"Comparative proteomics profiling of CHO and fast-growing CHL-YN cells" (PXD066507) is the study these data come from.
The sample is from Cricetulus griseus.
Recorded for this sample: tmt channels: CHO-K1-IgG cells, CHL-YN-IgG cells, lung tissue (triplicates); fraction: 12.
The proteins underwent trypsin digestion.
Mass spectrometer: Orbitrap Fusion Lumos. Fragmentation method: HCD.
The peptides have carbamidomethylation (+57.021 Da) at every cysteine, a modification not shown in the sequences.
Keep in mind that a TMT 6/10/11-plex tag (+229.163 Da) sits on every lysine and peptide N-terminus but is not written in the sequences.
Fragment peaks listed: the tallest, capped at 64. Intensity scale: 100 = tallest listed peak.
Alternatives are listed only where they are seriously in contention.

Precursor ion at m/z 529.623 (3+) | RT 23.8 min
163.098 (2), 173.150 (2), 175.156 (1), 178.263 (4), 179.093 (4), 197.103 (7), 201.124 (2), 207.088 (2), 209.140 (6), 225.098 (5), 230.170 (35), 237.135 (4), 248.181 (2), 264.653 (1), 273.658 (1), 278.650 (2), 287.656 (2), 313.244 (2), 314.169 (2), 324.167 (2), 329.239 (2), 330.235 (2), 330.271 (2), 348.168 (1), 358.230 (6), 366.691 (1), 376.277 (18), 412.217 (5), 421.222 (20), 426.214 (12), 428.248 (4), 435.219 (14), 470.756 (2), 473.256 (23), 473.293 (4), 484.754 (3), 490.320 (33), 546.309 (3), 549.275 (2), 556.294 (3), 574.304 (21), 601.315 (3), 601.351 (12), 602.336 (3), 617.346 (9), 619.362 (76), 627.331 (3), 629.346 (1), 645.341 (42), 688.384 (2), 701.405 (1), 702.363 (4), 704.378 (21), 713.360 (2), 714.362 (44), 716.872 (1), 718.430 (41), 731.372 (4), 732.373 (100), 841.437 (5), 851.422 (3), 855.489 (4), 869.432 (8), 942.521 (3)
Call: QDTASHVENK
Estimated confidence: 0.99
Competing matches: none in contention
Mods: only the fixed ones
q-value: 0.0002
Measured neutral mass: 1585.847 Da
Residues the ladder does not order: none
Assigned peaks: 732.373 (b5+) | 619.362 (y3+) | 714.362 (b5-H2O+) | 645.341 (b4+) | 718.430 (y4+) | 230.170 (whole tag) | 490.320 (y2+) | 473.256 (b2+) | 574.304 (b3+) | 704.378 (a5+) | 376.277 (y1+) | 435.219 (b6++) | 601.351 (y3-H2O+) | 426.214 (b6-H2O++) | 617.346 (a4+) | 869.432 (b6+) | 197.103 (internal-SH-CO) | 358.230 (b1+) | 209.140 (internal-HV-CO) | 841.437 (a6+) | 225.098 (internal-SH) | 428.248 (y5++) | 473.293 (y2-NH3+) | 237.135 (internal-HV) | 855.489 (y5+) | 556.294 (b3-H2O+) | 627.331 (b4-H2O+) | 851.422 (b6-H2O+) | 602.336 (y3-NH3+) | 484.754 (b7++) | 942.521 (y6+) | 546.309 (a3+) | 549.275 (b8++) | 330.235 (a1+) | 324.167 (internal-SHV) | 207.088 (internal-SH-H2O) | 701.405 (y4-NH3+)